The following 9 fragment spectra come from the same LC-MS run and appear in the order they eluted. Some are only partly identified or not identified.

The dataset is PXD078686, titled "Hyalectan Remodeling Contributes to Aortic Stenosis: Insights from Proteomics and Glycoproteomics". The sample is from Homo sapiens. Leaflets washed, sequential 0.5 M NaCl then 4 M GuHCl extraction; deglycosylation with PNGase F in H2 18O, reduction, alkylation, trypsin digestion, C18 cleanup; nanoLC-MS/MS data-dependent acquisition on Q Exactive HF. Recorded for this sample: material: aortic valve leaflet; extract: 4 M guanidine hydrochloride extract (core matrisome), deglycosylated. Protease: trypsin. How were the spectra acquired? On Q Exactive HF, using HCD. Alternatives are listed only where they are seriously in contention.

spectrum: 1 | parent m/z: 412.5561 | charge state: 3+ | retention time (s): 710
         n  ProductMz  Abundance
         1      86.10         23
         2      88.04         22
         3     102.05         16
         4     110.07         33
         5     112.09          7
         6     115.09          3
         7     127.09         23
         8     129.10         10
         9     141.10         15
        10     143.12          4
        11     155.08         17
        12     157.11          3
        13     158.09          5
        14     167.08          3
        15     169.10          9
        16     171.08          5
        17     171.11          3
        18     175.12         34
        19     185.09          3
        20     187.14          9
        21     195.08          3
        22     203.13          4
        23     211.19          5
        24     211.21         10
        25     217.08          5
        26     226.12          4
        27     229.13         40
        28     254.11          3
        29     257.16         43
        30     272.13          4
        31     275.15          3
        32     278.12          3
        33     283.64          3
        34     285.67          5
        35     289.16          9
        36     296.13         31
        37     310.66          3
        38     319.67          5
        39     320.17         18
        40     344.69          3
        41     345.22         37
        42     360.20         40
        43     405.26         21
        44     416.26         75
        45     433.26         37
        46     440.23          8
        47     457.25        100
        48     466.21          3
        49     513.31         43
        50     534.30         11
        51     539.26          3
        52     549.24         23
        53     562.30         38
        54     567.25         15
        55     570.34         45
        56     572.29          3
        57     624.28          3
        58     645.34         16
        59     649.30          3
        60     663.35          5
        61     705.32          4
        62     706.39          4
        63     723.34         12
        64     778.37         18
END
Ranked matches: no confident match
Several fragments fit a peptide of similar m/z: RYIETDPANR, 3+, precursor 412.21. Ions: y1 at 175.12 | y2 at 289.16 | b2 at 320.17 | y3 at 360.20 | b3 at 433.26 | y4 at 457.25 | b4 at 562.30 | b5 at 663.35 | b6 at 778.37

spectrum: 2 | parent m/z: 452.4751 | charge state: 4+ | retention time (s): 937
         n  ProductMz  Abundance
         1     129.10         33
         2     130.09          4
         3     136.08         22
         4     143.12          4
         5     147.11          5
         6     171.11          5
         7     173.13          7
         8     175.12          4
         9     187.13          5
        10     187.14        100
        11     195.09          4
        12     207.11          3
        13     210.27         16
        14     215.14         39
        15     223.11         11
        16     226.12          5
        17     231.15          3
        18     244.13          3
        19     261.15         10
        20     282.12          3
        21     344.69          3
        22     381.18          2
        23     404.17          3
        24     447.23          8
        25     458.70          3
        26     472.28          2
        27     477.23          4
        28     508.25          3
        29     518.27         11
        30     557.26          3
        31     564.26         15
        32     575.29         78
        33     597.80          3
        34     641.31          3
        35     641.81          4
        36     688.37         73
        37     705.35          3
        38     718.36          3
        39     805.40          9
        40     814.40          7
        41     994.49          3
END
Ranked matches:
1. KFSYSSGHVHLSSENK [probable, 90%]
Calculated mass: 1805.8697 Da
Error: +0.9 ppm
Bonds covered: 7 of 15
Fragment assignments: y1-H2O at 129.10 | immonium Y at 136.08 | y5 at 564.26 | y2 at 261.15 | y7 at 814.40 | y1 at 147.11 | y12++ M+1 at 641.81 | y1-NH3 at 130.09 | y4 at 477.23 | y2-NH3 at 244.13 | b10-NH3++ at 557.26 | y12++ at 641.31 | b4-H2O at 508.25 | y11++ at 597.80

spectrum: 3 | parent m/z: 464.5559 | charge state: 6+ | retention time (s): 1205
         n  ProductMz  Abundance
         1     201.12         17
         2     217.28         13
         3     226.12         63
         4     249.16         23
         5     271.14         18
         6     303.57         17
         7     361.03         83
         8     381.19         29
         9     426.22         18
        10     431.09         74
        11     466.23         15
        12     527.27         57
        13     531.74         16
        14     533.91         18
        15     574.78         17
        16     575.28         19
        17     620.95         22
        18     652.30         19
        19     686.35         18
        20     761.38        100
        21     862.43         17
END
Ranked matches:
1. GNVAVTVSGHTC[Carbamidomethyl]QHWSAQTPHTHNR [probable, 90%]
Calculated mass: 2781.2902 Da
Error: +0.5 ppm
Bonds covered: 7 of 24
Fragment assignments: y6 at 761.38 | y4 at 527.27 | y6++ at 381.19 | y15+++ at 620.95 | y10++ M+1 at 575.28 | y3 at 426.22 | b3 at 271.14 | y10++ at 574.78 | internal VT at 201.12 | y7 at 862.43

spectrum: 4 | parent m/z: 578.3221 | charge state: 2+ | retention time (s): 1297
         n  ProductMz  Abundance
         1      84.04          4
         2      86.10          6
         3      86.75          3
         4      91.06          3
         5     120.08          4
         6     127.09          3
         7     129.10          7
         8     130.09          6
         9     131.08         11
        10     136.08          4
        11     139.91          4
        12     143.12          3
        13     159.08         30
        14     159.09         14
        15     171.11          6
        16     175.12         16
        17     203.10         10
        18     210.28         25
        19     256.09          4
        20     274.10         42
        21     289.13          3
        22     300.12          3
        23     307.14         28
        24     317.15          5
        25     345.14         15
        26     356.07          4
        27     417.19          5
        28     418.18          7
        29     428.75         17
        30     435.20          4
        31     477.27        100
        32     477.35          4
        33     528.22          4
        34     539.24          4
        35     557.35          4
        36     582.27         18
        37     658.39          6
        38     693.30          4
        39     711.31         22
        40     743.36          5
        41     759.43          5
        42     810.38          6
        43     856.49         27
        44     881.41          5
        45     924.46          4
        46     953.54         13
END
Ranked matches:
1. TTPPTTATPIR [secure, 99%]
Calculated mass: 1154.6295 Da
Error: +0.1 ppm
Bonds covered: 6 of 10
Fragment assignments: y9++ at 477.27 | y8 at 856.49 | y8++ at 428.75 | y1 at 175.12 | y9 at 953.54 | b2 at 203.10 | immonium L/I at 86.10 | y6 at 658.39 | y7 at 759.43 | y5 at 557.35
Likely co-fragmented peptide: TGDAVEFQC[Carbamidomethyl]K, 2+, precursor 577.76. Ions: b2 at 159.08 | b3 at 274.10 | y2 at 307.14 | b4 at 345.14 | y3 at 435.20 | y4 at 582.27 | y5 at 711.31 | y6 at 810.38

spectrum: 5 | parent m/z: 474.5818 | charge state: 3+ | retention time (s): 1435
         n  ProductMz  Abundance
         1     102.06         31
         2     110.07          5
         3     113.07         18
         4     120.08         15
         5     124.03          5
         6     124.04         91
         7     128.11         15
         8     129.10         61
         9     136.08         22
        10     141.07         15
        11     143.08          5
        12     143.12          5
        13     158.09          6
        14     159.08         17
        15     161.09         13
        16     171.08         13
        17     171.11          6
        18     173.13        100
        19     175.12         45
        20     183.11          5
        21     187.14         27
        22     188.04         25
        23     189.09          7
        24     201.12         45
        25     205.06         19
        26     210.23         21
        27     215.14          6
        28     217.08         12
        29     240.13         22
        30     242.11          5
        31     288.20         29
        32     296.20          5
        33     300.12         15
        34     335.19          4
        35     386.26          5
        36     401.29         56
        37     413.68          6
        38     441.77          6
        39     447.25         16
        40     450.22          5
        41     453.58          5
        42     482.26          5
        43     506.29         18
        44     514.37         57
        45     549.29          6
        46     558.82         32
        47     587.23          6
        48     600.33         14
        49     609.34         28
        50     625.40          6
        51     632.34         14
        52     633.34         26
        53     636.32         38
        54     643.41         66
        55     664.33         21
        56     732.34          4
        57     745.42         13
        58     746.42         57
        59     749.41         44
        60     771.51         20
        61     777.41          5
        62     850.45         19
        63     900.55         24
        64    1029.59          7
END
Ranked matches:
1. GM[Oxidation]TSEEKEILIR [secure, 99%]
Calculated mass: 1420.7232 Da
Error: +0.3 ppm
Bonds covered: 10 of 11
Fragment assignments: y5 at 643.41 | y4 at 514.37 | y3 at 401.29 | y1 at 175.12 | y9++ at 558.82 | immonium E at 102.06 | y2 at 288.20 | y10++ at 609.34 | y7 at 900.55 | y6 at 771.51 | b2 at 205.06 | y8-H2O++ at 506.29 | b2-CH4SO at 141.07 | y10-H2O++ at 600.33 | y8 at 1029.59 | y5-H2O at 625.40 | y7-H2O++ at 441.77 | b6-CH4SO at 587.23 | y1-NH3 at 158.09 | y6++ at 386.26 | b3-CH4SO at 242.11

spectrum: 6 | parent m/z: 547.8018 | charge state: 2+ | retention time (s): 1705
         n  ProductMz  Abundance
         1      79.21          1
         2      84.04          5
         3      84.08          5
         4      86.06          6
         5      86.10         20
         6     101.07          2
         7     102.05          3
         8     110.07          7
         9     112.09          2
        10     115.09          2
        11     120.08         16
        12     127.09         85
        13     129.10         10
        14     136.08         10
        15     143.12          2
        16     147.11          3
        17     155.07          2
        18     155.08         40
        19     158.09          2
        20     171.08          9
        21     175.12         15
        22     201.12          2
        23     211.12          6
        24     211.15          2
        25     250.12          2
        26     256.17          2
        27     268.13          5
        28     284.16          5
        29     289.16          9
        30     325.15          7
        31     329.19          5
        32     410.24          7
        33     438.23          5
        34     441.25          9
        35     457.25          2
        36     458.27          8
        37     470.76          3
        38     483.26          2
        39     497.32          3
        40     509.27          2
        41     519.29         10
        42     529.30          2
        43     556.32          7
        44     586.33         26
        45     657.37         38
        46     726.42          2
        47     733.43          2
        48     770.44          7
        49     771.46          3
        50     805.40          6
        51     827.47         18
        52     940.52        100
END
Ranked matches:
1. GPSSGHPLKSK [uncertain, 40%]
2. other [uncertain, 60%]
Fragment assignments: y9 at 940.52 | a2 at 127.09 | b2 at 155.08 | immonium L/I at 86.10 | y1-H2O at 129.10 | y10++ at 519.29 | immonium H at 110.07 | immonium K-NH3 at 84.08 | y9++ at 470.76 | y1 at 147.11 | internal PL at 211.15

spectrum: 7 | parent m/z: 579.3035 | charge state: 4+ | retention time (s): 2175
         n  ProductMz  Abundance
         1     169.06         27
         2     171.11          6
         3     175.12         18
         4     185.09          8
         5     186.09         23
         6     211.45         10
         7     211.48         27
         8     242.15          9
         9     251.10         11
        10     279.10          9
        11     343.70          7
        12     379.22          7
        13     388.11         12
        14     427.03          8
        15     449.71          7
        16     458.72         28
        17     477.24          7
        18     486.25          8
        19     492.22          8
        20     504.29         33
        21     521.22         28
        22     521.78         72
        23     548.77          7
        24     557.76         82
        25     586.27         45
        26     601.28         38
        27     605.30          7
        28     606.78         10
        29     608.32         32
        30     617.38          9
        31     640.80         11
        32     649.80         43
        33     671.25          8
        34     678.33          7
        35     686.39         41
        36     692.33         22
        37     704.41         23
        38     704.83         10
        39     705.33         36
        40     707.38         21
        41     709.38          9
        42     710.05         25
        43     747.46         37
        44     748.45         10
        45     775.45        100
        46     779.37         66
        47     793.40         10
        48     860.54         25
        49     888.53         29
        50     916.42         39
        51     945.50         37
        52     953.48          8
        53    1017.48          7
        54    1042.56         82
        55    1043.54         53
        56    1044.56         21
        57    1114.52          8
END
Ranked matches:
1. RTFVLSALQPSPTHSSSNTQR [secure, 99%]
Calculated mass: 2313.1826 Da
Error: +1.0 ppm
Bonds covered: 14 of 20
Fragment assignments: b7 at 775.45 | y10++ at 557.76 | y7 at 779.37 | y12++ at 649.80 | b6-H2O at 686.39 | y8 at 916.42 | y11++ at 601.28 | y13-NH3++ at 705.33 | b4 at 504.29 | b8 at 888.53 | y8++ at 458.72 | a8 at 860.54 | b6 at 704.41 | y6 at 692.33 | y1 at 175.12 | y12-H2O++ at 640.80 | y13-H2O++ at 704.83 | b5 at 617.38 | internal LQ at 242.15 | y10 at 1114.52 | internal PS at 185.09 | y9 at 1017.48 | y5 at 605.30 | b6-H2O++ at 343.70 | b7-H2O++ at 379.22 | y8-H2O++ at 449.71

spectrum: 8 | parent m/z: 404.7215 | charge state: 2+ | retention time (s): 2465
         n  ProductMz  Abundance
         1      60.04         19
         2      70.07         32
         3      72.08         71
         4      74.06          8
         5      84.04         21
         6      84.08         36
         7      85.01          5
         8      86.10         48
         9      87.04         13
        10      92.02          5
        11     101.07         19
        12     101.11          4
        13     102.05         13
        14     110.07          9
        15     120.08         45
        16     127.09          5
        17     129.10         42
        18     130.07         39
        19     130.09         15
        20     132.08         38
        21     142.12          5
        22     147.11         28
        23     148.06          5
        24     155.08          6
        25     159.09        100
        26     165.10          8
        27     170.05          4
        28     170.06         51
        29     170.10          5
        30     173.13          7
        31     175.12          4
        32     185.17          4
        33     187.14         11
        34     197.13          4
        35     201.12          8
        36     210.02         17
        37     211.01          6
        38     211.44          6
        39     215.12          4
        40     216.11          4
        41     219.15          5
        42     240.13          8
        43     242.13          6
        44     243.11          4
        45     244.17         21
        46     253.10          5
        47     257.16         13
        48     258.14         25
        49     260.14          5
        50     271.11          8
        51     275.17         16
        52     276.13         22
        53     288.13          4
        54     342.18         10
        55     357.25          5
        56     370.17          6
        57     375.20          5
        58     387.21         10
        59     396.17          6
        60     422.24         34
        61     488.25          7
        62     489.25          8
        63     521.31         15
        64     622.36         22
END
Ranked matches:
1. LLC[Carbamidomethyl]GFAK [favoured, 70%]
2. other [outside chance, 30%]
Fragment assignments: immonium L/I at 86.10 | immonium F at 120.08 | y1-H2O at 129.10 | immonium K-NH3 at 84.08 | y4 at 422.24 | y1 at 147.11 | y1-NH3 at 130.09 | b3 at 387.21 | y2-NH3 at 201.12 | immonium K at 101.11

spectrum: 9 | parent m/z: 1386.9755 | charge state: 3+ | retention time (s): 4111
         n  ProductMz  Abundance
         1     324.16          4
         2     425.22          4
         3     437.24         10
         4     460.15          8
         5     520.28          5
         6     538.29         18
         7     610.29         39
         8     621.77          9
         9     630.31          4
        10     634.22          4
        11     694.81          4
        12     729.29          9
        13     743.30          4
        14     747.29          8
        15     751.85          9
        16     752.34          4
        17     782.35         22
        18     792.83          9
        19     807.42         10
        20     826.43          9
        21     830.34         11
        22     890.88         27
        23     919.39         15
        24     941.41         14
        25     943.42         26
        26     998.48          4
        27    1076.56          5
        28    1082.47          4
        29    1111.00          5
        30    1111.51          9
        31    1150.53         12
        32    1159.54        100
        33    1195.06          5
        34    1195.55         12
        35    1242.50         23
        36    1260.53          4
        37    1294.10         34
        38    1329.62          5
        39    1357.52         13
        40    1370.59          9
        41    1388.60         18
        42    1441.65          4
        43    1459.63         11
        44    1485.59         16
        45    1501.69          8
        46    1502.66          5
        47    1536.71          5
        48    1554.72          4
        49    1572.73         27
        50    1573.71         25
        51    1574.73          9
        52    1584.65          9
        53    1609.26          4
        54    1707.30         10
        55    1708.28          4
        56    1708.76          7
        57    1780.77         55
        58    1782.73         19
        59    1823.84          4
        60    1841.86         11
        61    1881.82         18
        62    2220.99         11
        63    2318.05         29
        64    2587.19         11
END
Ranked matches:
1. IPSC[Carbamidomethyl]DSSPVSTEQLAPTAPPELTPVVQDC[Carbamidomethyl]YHGDGQSYR [secure, 99%]
Calculated mass: 4157.8946 Da
Error: +2.4 ppm
Bonds covered: 20 of 37
Fragment assignments: y20++ at 1159.54 | y15 at 1780.77 | y5 at 610.29 | y23++ at 1294.10 | y20 at 2318.05 | b15 at 1572.73 | y15++ at 890.88 | b9 at 943.42 | y10 at 1242.50 | y7 at 782.35 | b13 at 1388.60 | y16 at 1881.82 | internal PPELT at 538.29 | y12 at 1485.59 | y8 at 919.39 | y16++ at 941.41 | y11 at 1357.52 | y20-H2O++ at 1150.53 | y23 at 2587.19 | b18 at 1841.86 | y19 at 2220.99 | internal PPEL at 437.24 | b7-H2O at 729.29 | y13 at 1584.65 | y19++ M+1 at 1111.51 | y13++ at 792.83 | b13-H2O at 1370.59 | b7 at 747.29 | internal PSC[Carbamidomethyl]D at 460.15 | b14 at 1501.69 | y19++ at 1111.00 | y24++ at 1329.62 | y21++ at 1195.06 | y12++ at 743.30 | b12 at 1260.53 | y3 at 425.22 | internal PPE at 324.16 | internal PSC[Carbamidomethyl]DSS at 634.22 | y9 at 1082.47 | b18-H2O at 1823.84 | b15-H2O at 1554.72